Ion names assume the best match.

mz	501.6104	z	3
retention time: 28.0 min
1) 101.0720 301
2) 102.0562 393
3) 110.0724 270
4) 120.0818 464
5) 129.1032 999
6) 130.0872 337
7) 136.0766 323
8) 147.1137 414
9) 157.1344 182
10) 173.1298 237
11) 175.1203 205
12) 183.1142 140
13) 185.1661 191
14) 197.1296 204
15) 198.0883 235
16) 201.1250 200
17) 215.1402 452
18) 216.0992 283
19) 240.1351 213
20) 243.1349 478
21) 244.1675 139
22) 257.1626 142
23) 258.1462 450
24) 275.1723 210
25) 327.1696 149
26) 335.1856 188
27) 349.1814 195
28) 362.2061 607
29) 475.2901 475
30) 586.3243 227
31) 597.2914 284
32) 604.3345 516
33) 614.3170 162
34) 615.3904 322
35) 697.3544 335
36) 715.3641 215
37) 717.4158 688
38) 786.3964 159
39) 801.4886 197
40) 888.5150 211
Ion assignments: [(147.1137, "y1"), (275.1723, "y2"), (362.2061, "y3"), (475.2901, "y4"), (604.3345, "y5"), (717.4158, "y6"), (258.1462, "b2"), (614.3170, "b5"), (715.3641, "b6"), (786.3964, "b7"), (129.1032, "y1-18"), (130.0872, "y1-17"), (257.1626, "y2-18"), (586.3243, "y5-18"), (240.1351, "b2-18"), (597.2914, "b5-17"), (697.3544, "b6-18"), (349.1814, "b6-18(2+)"), (173.1298, "internal LS-28"), (183.1142, "internal LS-18"), (198.0883, "internal NT-18"), (201.1250, "internal LS"), (215.1402, "internal EL-28"), (216.0992, "internal NT"), (243.1349, "internal EL"), (101.0720, "imm. Q"), (102.0562, "imm. E")]
Matches:
1) KELENTALELSQK: 99%
Mods: none | Calculated mass: 1501.7988 Da | Error: +7.0 ppm | Protein's organism: Homo sapiens | Observed mass: 1501.809 Da

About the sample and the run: The biological source of the sample is Homo sapiens. The protease used was trypsin. Fragmented using HCD.